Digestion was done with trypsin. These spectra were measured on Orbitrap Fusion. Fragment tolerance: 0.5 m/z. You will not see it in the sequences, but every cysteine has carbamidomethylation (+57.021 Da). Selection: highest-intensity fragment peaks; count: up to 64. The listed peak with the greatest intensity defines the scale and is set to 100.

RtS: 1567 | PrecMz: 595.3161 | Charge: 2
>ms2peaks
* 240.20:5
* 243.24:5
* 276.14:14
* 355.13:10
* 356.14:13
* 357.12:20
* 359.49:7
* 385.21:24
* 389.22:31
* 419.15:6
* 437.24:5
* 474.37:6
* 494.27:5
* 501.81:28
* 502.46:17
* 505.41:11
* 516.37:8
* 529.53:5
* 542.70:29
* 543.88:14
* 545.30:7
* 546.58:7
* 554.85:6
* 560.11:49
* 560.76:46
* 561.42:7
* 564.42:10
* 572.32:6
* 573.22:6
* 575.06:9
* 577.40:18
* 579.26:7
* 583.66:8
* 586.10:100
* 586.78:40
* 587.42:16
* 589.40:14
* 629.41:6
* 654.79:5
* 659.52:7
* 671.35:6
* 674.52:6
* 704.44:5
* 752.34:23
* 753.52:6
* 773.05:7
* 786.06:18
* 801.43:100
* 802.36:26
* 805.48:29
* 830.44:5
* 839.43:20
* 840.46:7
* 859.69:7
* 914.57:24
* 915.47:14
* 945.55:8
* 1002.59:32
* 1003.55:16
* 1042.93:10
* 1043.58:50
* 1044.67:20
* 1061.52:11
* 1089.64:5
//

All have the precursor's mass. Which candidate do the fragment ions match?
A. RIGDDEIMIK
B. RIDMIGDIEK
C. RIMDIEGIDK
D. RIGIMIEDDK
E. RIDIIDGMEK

Answer: B
In terms of matched b and y ions, the counts are 1 for A, 11 for B, 5 for C, 1 for D and 6 for E.

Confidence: 99%
Fragment annotation:
b7: 801.43
prec-H2O(2+): 586.10
b9: 1043.58
y3: 389.22
y7: 805.48
b7 iso1: 802.36
b8: 914.57
b3: 385.21
a3: 357.12
b9 iso1: 1044.67
y2: 276.14
b8 iso1: 915.47
b4: 516.37
y5: 561.42
b5: 629.41
y6: 674.52